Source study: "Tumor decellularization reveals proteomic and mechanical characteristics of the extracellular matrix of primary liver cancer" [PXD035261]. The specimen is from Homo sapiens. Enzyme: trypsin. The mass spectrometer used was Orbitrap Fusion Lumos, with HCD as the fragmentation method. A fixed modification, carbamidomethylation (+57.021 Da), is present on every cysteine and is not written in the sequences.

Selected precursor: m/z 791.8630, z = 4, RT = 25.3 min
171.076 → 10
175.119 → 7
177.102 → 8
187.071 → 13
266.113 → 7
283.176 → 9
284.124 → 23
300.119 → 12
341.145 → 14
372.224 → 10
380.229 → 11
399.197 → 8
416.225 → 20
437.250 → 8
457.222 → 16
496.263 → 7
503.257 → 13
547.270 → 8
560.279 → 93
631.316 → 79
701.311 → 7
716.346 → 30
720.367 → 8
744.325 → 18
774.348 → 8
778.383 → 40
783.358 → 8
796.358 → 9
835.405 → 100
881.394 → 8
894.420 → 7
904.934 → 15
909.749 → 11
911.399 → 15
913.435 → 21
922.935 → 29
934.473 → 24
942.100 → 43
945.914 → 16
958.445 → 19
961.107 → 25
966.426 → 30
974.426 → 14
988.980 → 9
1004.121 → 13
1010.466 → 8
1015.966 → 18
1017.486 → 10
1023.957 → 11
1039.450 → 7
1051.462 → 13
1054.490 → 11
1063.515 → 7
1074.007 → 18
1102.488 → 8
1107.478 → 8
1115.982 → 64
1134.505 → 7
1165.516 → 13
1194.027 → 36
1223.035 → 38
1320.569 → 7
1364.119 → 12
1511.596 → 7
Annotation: y1 175.119, y4 416.225, y5 503.257, y6 560.279, y7 631.316, y8 778.383, y9 835.405, y10 934.473, y11 1063.515, y19^2+ 922.935, y21^2+ 1015.966, y25^2+ 1223.035, y28^2+ 1364.119, y28^3+ 909.749, y29^3+ 942.100, y30^3+ 961.107, y31^3+ 1004.121, b3 284.124, b4 341.145, b8 720.367, b12 1134.505, b14 1320.569, b20^2+ 966.426, b22^2+ 1051.462, b22^3+ 701.311, b23^2+ 1115.982, b23^3+ 744.325, b24^2+ 1165.516, b25^2+ 1194.027, b25^3+ 796.358, y4-NH3 399.197, b3-H2O 266.113, b23-NH3^2+ 1107.478, int(P[Oxidation]G) 171.076, int(EG) 187.071, int(PGK) 283.176, int(P[Oxidation]GE) 300.119, int(PPGK) 380.229
ID: GPEGPPGKP[Oxidation]GEDGEP[Oxidation]GRNGNP[Oxidation]GEVGFAGSP[Oxidation]GAR (70%)
Measured neutral mass: 3163.423 Da